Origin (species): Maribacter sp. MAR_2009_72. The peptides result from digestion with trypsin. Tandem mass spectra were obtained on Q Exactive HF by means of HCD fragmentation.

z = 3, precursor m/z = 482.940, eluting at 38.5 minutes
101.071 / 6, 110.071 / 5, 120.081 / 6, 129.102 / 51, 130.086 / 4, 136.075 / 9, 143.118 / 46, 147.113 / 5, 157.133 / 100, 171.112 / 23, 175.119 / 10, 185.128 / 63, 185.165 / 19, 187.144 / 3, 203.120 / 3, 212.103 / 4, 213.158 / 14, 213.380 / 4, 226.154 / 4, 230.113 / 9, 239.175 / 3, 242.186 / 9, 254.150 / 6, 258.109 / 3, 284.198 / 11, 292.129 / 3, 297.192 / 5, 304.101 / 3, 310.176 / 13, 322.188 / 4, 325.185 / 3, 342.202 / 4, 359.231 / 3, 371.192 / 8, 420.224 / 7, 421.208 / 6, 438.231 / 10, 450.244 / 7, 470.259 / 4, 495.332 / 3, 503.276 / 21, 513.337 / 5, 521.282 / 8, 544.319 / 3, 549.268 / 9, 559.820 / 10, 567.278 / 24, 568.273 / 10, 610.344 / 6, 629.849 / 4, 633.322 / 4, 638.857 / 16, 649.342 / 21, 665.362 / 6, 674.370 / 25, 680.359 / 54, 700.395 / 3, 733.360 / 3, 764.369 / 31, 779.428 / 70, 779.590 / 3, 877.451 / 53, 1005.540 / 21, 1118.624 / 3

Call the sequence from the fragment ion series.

The neutral mass of the precursor (m/z 482.940, 3+) is 1445.798 Da.

y series, read from the C-terminus, starting from water plus a proton (19.018):
y1 175.119: +156.101 = R
y2 322.188: +147.069 = F
y3 450.244: +128.056 = Q
y4 521.282: +71.038 = A
y5 649.342: +128.060 = Q
y6 764.369: +115.027 = D
y7 877.451: +113.082 = L/I
y8 1005.540: +128.089 = K
y9 1118.624: +113.084 = L/I
MH+ - last y ion: 328.18 = a stretch that the mass alone does not identify

Result: [328.18]LKLDQAQFR, incomplete where a mass is shown. L = Leu or Ile.

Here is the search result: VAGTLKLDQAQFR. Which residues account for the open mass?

328.18: VAGT, 328.175 by calculation
The whole peptide comes to 1445.799 Da, against 1445.798 measured.

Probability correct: 99%
Identified fragments: immonium Q at 101.071; immonium F at 120.081; a2 at 143.118; b2 at 171.112; y1 at 175.119; internal AGT-H2O at 212.103; internal AGT at 230.113; y2 at 322.188; y3 at 450.244; y8++ at 503.276; y4 at 521.282; y9++ at 559.820; y10++ at 610.344; y11-H2O++ at 629.849; y11++ at 638.857; y5 at 649.342; y12-H2O++ at 665.362; y12++ at 674.370; y6 at 764.369; y7 at 877.451; y8 at 1005.540; y9 at 1118.624
Apparently also in the isolation window: ALVLEQYK, 2+, precursor 482.28. Ions: y1 at 147.113; b2 at 185.128; b3 at 284.198; y2 at 310.176; y3 at 438.231; y4 at 567.278; y5 at 680.359; y6 at 779.428